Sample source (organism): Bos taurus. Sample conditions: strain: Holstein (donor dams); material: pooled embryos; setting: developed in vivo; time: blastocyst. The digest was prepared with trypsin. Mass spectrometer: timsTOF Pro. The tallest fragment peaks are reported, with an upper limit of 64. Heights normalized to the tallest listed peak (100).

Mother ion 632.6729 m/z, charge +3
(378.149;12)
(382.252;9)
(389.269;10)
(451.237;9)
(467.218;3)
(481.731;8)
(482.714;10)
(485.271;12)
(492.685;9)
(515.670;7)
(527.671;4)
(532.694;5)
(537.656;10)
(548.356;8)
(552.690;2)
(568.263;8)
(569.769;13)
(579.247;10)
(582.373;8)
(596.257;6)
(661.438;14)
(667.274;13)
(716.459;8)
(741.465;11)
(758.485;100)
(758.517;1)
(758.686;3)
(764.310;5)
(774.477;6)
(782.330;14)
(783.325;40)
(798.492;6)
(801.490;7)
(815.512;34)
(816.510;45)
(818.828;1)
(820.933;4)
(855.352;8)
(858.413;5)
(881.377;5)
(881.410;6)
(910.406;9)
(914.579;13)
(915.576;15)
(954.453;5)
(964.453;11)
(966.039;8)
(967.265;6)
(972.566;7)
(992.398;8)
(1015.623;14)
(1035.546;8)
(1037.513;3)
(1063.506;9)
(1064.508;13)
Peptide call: HVTEEADVTVGPLIFLR (firm, 99%)
Modifications: none | Calculated monoisotopic mass: 1895.0153 Da | Precursor error: -9.7 ppm | Share of listed intensity explained: 44% | Bond coverage: 9 of 16 | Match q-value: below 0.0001 | Protein match: Zona pellucida sperm-binding protein 3 (ZP3, P48830) | Protein positions: 349-365 | Precursor neutral mass: 1894.997 Da
What each peak is: 758.49 (y(6)), 815.51 (y(7)), 782.33 (b(7)), 1015.62 (y(9)), 661.44 (y(5)), 569.77 (b(11)(2+)), 914.58 (y(8)), 964.45 (b(9)-H2O), 741.47 (y(6)-NH3), 482.71 (b(9)-H2O(2+)), 1063.51 (b(10)-H2O), 548.36 (y(4)), 596.26 (b(5)), 798.49 (y(7)-NH3), 881.41 (b(8)), 764.31 (b(7)-H2O), 467.22 (b(4))